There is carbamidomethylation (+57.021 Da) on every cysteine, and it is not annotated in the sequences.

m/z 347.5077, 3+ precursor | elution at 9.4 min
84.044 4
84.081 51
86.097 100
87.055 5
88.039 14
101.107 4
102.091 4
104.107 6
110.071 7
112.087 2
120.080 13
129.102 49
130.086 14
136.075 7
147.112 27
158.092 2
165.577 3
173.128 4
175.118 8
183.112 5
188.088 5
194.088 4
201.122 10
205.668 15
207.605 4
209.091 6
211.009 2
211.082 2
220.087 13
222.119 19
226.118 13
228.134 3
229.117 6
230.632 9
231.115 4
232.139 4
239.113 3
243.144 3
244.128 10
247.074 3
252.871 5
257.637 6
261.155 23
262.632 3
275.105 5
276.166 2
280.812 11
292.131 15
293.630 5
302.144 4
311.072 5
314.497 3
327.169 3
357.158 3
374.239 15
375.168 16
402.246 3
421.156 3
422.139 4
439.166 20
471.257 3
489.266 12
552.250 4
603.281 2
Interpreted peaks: 147.112: y1, 261.155: y2, 374.239: y3, 489.266: y4, 292.131: b2, 439.166: b3, 220.087: b3^2, 552.250: b4, 129.102: y1-H2O, 130.086: y1-NH3, 243.144: y2-H2O, 244.128: y2-NH3, 471.257: y4-H2O, 275.105: b2-NH3, 375.168: b3-CH4SO, 421.156: b3-H2O, 422.139: b3-NH3, 211.082: b3-H2O^2, 603.281: b5-CH4SO, 101.107: a1, 201.122: int LD-CO, 228.134: int LN, 229.117: int LD, 311.072: int M(diox)M(ox), 84.081: imm K-NH3, 86.097: imm L/I, 87.055: imm N, 88.039: imm D
Shortlist: {"KM(diox)M(ox)LDLNK": "85%", "something else": "15%"}
Elemental formula: C42H77N11O15S2 | Mass error: -2.8 ppm | Backbone bonds with an ion: 6 of 7 | From protein: Trifunctional enzyme subunit beta, mitochondrial (Hadhb, Q99JY0) | Protein positions: 182-189 | Observed mass: 1039.501 Da

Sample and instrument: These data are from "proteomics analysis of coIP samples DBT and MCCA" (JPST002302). The biological material was derived from Mus musculus. The sample: genotype: wild type; treatment: anti-MCCA antibody pull-down. enzyme=trypsin. Measured on Q Exactive (HCD).